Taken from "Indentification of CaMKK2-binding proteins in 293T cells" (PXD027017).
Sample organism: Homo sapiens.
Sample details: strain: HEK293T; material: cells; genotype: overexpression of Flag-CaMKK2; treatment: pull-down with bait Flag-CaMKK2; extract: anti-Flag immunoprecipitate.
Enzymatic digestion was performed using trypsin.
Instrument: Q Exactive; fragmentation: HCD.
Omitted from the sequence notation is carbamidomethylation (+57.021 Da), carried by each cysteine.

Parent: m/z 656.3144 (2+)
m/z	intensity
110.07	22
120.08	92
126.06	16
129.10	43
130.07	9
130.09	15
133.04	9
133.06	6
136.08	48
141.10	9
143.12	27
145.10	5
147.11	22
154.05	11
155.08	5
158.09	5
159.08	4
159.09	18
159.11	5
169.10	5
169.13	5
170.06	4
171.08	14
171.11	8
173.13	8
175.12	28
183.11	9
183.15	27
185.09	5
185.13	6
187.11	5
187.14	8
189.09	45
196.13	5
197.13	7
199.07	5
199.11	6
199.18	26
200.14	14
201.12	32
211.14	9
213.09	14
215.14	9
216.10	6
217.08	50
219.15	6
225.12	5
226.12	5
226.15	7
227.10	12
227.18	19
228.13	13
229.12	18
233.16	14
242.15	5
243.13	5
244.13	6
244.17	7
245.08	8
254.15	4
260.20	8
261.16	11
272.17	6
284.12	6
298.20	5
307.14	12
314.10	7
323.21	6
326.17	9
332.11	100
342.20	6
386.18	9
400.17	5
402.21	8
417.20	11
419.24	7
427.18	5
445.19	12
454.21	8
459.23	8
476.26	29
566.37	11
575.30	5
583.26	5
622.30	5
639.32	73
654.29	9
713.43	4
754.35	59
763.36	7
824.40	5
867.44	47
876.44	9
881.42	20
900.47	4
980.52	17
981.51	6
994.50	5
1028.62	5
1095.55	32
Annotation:
- 175.12: y1 +R
- 419.24: y3 +PF
- 476.26: y4 +G
- 639.32: y5 +Y
- 754.35: y6 +D
- 867.44: y7 +L
- 980.52: y8 +L
- 1095.55: y9 +D
- 217.08: b2 +SE
- 332.11: b3 +D
- 445.19: b4 +L
- 158.09: y1-NH3
- 402.21: y3-NH3
- 459.23: y4-NH3
- 622.30: y5-NH3
- 199.07: b2-H2O
- 314.10: b3-H2O
- 427.18: b4-H2O
- 189.09: a2
- 417.20: a4
- 155.08: GP internal
- 199.18: LL-CO internal
- 201.12: DL-CO internal
- 227.18: LL internal
- 229.12: DL internal
- 245.08: ED internal
- 342.20: DLL internal
- 120.08: imm F
- 136.08: imm Y
Top candidate: SEDLLDYGPFR 99%
Modified residues: none; Monoisotopic mass: 1310.6143 Da; Share of listed intensity explained: 55%; Cleavages seen: 8 of 10; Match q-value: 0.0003; From protein: Dolichyl-diphosphooligosaccharide--protein glycosyltransferase subunit 1 (RPN1, P04843); Organism: Homo sapiens